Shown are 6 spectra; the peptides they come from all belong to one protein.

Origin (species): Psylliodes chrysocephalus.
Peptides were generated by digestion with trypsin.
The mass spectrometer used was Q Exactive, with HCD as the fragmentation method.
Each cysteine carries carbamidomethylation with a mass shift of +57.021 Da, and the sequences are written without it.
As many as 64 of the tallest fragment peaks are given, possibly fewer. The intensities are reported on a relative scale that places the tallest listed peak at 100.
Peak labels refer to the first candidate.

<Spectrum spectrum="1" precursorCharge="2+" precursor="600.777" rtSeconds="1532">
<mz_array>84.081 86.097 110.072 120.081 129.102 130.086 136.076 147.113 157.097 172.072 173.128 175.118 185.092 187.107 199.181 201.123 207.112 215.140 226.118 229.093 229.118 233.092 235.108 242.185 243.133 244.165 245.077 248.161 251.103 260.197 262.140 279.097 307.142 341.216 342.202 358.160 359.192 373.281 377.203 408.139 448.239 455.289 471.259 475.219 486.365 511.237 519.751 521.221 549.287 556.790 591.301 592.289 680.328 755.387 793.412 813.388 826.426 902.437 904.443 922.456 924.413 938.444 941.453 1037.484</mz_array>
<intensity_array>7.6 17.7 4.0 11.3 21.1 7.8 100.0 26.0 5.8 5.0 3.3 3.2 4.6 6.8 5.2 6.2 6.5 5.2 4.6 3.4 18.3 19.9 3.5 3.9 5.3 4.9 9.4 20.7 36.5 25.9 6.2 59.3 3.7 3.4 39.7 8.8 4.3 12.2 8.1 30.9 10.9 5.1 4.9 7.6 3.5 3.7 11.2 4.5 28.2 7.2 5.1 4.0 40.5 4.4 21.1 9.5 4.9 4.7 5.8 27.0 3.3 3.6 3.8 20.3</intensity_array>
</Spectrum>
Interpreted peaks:
| m/z | ion |
|---|---|
| 147.11 | y1 +K |
| 248.16 | y2 +T |
| 377.20 | y3 +E |
| 448.24 | y4 +A |
| 549.29 | y5 +T |
| 680.33 | y6 +M |
| 793.41 | y7 +L |
| 922.46 | y8 +E |
| 1037.48 | y9 +D |
| 279.10 | b2 +YD |
| 408.14 | b3 +E |
| 521.22 | b4 +L |
| 129.10 | y1-H2O |
| 130.09 | y1-NH3 |
| 359.19 | y3-H2O |
| 904.44 | y8-H2O |
| 251.10 | a2 |
| 215.14 | int(EL-CO) |
| 243.13 | int(EL) |
| 245.08 | int(DE) |
| 358.16 | int(DEL) |
| 475.22 | int(ELMT) |
| 84.08 | immonium K-NH3 |
| 86.10 | immonium L/I |
| 136.08 | immonium Y |
Potential peptides:
  YDELMTAETK (firm, 99%)

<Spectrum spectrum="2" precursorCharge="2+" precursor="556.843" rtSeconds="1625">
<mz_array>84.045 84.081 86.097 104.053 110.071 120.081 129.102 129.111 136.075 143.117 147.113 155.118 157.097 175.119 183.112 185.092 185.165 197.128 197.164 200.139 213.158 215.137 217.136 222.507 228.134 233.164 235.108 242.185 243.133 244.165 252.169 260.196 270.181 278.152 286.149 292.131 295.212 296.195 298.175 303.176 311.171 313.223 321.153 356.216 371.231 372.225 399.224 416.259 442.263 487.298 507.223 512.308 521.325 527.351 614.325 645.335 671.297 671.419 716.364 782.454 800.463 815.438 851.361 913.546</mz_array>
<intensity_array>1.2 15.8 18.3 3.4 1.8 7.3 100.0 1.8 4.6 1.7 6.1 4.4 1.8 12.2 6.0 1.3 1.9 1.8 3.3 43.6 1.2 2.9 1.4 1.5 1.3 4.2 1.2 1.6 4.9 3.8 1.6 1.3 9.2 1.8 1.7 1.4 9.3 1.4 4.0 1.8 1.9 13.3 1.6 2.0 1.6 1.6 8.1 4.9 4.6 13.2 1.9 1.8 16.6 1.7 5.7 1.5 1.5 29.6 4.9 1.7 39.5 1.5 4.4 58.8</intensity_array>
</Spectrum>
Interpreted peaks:
| m/z | ion |
|---|---|
| 175.12 | y1 +R |
| 303.18 | y2 +Q |
| 416.26 | y3 +L |
| 487.30 | y4 +A |
| 671.42 | y6 +LA |
| 800.46 | y7 +E |
| 913.55 | y8 +L |
| 521.33 | y9++ +K |
| 200.14 | b2 +AK |
| 313.22 | b3 +L |
| 442.26 | b4 +E |
| 286.15 | y2-NH3 |
| 782.45 | y7-H2O |
| 183.11 | b2-NH3 |
| 295.21 | b3-H2O |
| 296.20 | b3-NH3 |
| 215.14 | int(LE-CO) |
| 242.19 | int(KL) |
| 243.13 | int(LE) |
| 356.22 | int(LEL) |
| 371.23 | int(KLE) |
| 84.05 | immonium E-H2O |
| 84.08 | immonium K-NH3 |
| 86.10 | immonium L/I |
Potential peptides:
  AKLELAALQR (firm, 99%)

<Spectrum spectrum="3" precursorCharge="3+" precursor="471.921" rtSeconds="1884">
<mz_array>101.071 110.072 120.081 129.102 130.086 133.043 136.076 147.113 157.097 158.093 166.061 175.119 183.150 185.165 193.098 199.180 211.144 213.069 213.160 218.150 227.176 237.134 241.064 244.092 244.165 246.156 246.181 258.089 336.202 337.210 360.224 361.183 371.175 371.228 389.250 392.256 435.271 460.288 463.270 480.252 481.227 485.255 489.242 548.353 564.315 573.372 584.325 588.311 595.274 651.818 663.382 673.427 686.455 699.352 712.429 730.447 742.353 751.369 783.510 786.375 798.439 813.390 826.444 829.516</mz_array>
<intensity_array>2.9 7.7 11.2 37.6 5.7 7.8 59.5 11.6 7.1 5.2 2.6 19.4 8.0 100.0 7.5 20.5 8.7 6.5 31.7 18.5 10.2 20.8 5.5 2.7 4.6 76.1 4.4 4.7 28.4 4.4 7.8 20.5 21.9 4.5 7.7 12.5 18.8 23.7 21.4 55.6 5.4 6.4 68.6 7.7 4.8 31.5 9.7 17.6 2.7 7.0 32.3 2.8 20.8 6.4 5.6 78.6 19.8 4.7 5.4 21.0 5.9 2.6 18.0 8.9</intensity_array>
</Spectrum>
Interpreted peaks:
| m/z | ion |
|---|---|
| 175.12 | y1 +R |
| 246.16 | y2 +A |
| 361.18 | y3 +D |
| 489.24 | y4 +Q |
| 588.31 | y5 +V |
| 751.37 | y6 +Y |
| 237.13 | b2 +VH |
| 336.20 | b3 +V |
| 435.27 | b4 +V |
| 548.35 | b5 +I |
| 663.38 | b6 +D |
| 826.44 | b7 +Y |
| 158.09 | y1-NH3 |
| 101.07 | immonium Q |
| 110.07 | immonium H |
| 136.08 | immonium Y |
Potential peptides:
  VHVVIDYVQDAR (firm, 99%)

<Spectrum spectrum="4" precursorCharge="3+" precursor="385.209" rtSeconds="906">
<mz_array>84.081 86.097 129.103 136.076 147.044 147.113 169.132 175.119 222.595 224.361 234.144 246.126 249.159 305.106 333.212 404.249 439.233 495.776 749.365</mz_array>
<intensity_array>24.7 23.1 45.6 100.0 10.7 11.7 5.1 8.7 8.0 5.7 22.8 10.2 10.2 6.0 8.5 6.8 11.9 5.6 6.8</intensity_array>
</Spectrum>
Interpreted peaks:
| m/z | ion |
|---|---|
| 147.11 | y1 +K |
| 234.14 | y2 +S |
| 333.21 | y3 +V |
| 404.25 | y4 +A |
| 749.37 | y7 +EDT |
| 439.23 | y8++ +K |
| 495.78 | y9++ +L |
| 129.10 | y1-H2O |
| 249.16 | a2 |
| 84.08 | immonium K-NH3 |
| 86.10 | immonium L/I |
| 136.08 | immonium Y |
Potential peptides:
  YLKEDTAVSK (firm, 99%)

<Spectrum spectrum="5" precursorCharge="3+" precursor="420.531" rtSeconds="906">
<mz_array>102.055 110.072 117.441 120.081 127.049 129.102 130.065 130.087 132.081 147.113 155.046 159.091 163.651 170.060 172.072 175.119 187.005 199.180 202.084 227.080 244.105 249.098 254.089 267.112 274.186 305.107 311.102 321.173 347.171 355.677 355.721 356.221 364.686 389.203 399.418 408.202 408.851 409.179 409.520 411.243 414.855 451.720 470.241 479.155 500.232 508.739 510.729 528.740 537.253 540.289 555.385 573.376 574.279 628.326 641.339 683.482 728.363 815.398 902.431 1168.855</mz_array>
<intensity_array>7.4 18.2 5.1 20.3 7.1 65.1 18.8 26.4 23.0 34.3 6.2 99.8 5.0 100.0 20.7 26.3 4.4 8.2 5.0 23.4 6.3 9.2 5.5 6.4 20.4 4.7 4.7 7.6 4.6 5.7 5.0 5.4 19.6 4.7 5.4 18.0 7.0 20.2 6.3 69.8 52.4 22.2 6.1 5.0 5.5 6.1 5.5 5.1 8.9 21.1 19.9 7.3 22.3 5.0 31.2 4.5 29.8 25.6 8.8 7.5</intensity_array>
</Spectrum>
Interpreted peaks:
| m/z | ion |
|---|---|
| 175.12 | y1 +R |
| 274.19 | y2 +V |
| 411.24 | y3 +H |
| 540.29 | y4 +E |
| 641.34 | y5 +T |
| 321.17 | y5++ |
| 728.36 | y6 +S |
| 364.69 | y6++ |
| 815.40 | y7 +S |
| 408.20 | y7++ |
| 902.43 | y8 +S |
| 451.72 | y8++ |
| 508.74 | y9++ +N |
| 537.25 | y10++ +G |
| 244.11 | b2 +WG |
| 355.68 | y6-H2O++ |
| 500.23 | y9-NH3++ |
| 528.74 | y10-NH3++ |
| 414.86 | p-NH3+++ |
| 172.07 | int(GN) |
| 202.08 | int(NS) |
| 102.06 | immonium E |
| 110.07 | immonium H |
| 159.09 | immonium W |
Potential peptides:
  WGNSSSTEHVR (firm, 99%)

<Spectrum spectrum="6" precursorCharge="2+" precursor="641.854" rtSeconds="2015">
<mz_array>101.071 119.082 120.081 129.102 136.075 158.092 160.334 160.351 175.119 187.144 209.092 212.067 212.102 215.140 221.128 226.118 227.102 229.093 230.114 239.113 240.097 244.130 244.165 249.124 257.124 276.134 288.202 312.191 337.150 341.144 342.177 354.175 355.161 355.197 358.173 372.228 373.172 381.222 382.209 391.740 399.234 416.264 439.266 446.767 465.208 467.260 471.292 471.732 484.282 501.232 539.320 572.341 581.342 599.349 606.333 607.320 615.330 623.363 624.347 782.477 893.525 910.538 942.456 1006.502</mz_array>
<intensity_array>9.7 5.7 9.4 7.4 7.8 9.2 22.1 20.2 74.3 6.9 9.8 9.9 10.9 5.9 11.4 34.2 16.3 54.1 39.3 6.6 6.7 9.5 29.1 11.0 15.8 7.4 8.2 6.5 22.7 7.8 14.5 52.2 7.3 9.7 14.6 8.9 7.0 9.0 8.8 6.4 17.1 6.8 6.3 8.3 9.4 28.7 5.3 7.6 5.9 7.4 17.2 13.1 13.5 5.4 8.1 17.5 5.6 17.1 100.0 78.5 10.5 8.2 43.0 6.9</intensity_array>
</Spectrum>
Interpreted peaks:
| m/z | ion |
|---|---|
| 244.17 | y2 +PK |
| 372.23 | y3 +Q |
| 471.29 | y4 +V |
| 572.34 | y5 +T |
| 782.48 | y7 +PI |
| 391.74 | y7++ |
| 910.54 | y8 +Q |
| 373.17 | b3 +(+42.01)-TTQ |
| 501.23 | b4 +Q |
| 129.10 | y1-H2O |
| 355.20 | y3-NH3 |
| 446.77 | y8-H2O++ |
| 227.10 | b2-H2O |
| 355.16 | b3-H2O |
| 101.07 | immonium Q |
Potential peptides:
  (+42.01)-TTQQPITVQPK (firm, 99%)

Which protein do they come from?
Staphylococcal nuclease domain-containing protein 1 (PSYICH_LOCUS7864, A0A9P0CYG5).

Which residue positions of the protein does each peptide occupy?
TTQQPITVQPK (2-12), WGNSSSTEHVR (153-163), VHVVIDYVQDAR (413-424), YDELMTAETK (468-477), AKLELAALQR (504-513), YLKEDTAVSK (803-812).

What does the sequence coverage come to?
Residue count: 64 covered of 899 total (7%).